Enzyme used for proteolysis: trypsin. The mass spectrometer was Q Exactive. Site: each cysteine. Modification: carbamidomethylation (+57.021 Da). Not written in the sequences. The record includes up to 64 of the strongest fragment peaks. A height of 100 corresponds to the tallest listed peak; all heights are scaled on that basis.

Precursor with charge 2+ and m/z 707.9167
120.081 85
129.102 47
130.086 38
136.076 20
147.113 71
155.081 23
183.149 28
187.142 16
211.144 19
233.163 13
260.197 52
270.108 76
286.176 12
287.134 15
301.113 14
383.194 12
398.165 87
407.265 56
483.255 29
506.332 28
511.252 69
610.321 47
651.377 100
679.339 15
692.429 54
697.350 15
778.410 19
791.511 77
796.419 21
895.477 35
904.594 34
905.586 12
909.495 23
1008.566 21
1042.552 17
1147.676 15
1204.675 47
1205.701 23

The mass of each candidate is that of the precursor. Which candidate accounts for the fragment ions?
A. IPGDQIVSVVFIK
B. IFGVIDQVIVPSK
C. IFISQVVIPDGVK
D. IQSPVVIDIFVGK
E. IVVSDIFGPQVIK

A, sequence IPGDQIVSVVFIK. b and y ions matched in the spectrum: 15 for A, 2 for B, 2 for C, 2 for D and 3 for E.

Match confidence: 0.99
Fragment annotation:
| m/z | ion |
|---|---|
| 147.113 | y1 +K |
| 260.197 | y2 +I |
| 407.265 | y3 +F |
| 506.332 | y4 +V |
| 692.429 | y6 +SV |
| 791.511 | y7 +V |
| 904.594 | y8 +I |
| 1147.676 | y10 +DQ |
| 1204.675 | y11 +G |
| 651.377 | y12(2+) +P |
| 211.144 | b2 +IP |
| 383.194 | b4 +GD |
| 511.252 | b5 +Q |
| 909.495 | b9 |
| 1008.566 | b10 +V |
| 129.102 | y1-H2O |
| 130.086 | y1-NH3 |
| 183.149 | a2 |
| 483.255 | a5 |
| 155.081 | int PG |
| 270.108 | int PGD |
| 286.176 | int VSV |
| 301.113 | int GDQ |
| 398.165 | int PGDQ |
| 610.321 | int PGDQIV |
| 120.081 | imm. F |